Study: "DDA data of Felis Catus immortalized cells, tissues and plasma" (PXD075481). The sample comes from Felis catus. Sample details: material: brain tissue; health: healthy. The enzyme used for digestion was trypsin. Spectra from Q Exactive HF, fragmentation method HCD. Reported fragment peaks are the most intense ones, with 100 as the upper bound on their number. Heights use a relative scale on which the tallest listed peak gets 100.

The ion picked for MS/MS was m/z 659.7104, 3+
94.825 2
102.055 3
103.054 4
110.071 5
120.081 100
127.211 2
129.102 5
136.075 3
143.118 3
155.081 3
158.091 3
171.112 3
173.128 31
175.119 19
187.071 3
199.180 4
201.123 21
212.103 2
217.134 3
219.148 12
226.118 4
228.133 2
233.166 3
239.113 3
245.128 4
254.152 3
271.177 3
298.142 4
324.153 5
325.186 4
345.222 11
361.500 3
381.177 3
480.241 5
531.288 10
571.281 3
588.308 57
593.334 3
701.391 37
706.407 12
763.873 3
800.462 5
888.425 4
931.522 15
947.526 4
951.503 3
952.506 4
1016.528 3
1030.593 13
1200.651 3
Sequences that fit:
  LLGPPEVPGAVFVLGGEGLR: 90%
Modifications: none
Theoretical neutral mass: 1976.1095 Da
Error: -0.1 ppm
Share of listed intensity explained: 72%
Protein: Pyridoxal phosphatase (PDXP, A0ABI8A1X9)
Protein positions: 100-119
Protein's organism: Felis catus
Observed mass: 1976.109 Da
Assigned peaks: E immonium 102.06, F immonium 120.08, int LG-CO 143.12, int GP 155.08, y1-NH3 158.09, int LG 171.11, y1 175.12, int GE 187.07, a2 199.18, int PGA 226.12, int GAV 228.13, int VPG 254.15, y2-NH3 271.18, int PPE 324.15, int VPGA 325.19, y3 345.22, int GPPE 381.18, int PEVPG 480.24, y5 531.29, y6-NH3 571.28, y6 588.31, y7 701.39, b7 706.41, y8 800.46, b10 931.52, y9 947.53, b11 1030.59